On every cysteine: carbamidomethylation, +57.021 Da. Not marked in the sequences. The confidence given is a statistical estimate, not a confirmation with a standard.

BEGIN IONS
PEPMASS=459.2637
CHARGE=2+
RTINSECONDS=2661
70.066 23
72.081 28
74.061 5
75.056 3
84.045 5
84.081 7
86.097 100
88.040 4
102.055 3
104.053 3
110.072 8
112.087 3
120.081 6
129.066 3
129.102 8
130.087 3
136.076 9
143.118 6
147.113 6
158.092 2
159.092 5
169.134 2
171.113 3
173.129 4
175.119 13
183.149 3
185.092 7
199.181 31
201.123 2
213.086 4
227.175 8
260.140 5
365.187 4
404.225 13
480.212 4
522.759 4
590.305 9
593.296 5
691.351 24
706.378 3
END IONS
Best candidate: LITWGATR (98%)
PTMs: none
Chemical formula: C42H68N12O11
Calculated monoisotopic mass: 916.5131 Da
Mass error: -0.2 ppm
Intensity explained: 56%
Bonds covered: 4 of 7
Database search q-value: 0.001
Peak annotations: y1 175.12, y4 404.23, y5 590.31, y6 691.35, b2 227.18, y1-NH3 158.09, a2 199.18, GA internal 129.07, Imm-T 74.06, Imm-L/I 86.10, Imm-R-NH3 112.09, Imm-W 159.09

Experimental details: Peptides were produced with trypsin as the protease. Fragment spectra were generated by HCD and measured on Q Exactive.